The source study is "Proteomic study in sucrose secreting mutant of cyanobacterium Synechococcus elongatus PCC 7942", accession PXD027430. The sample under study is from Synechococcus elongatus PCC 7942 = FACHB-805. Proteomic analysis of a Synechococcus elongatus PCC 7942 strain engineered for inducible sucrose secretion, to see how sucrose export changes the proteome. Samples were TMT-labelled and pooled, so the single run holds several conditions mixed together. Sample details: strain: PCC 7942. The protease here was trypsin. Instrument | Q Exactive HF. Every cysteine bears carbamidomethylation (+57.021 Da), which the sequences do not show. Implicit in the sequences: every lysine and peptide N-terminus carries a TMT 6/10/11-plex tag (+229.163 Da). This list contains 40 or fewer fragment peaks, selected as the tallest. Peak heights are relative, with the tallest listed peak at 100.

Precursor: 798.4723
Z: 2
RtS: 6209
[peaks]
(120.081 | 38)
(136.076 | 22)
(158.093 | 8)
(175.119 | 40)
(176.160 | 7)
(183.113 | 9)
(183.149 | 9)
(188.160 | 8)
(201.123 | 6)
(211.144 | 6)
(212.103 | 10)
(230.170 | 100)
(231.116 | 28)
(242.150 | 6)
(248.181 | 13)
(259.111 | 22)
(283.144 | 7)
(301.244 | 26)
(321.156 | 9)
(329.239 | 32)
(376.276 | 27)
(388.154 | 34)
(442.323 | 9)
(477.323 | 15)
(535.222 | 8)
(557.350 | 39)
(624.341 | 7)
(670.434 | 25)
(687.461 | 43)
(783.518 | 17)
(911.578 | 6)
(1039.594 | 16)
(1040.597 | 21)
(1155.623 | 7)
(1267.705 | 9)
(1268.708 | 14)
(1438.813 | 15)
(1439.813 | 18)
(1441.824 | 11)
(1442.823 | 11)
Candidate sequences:
* VLDLLQTVFYR (99%)
Mods: only the fixed ones
Formula: C73[13C]4H123N16[15N]O19
Bond coverage: 7 of 10
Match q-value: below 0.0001
Source protein: Geranylgeranyl reductase (Synpcc7942_0385, Q31RA2)
Protein positions: 381-391
Taxon: Synechococcus elongatus
Observed mass: 1594.930 Da
Stretches of unproven order: T7-Y10
Peak annotations: 120.081: F immonium, 136.076: Y immonium, 158.093: y(1)-17, 175.119: y(1), 230.170: whole tag, 301.244: a(1), 321.156: y(2)-17, 329.239: b(1), 442.323: b(2), 557.350: b(3), 670.434: b(4), 783.518: b(5), 911.578: b(6), 1039.594: y(8), 1267.705: y(10), 1268.708: y(10) M+1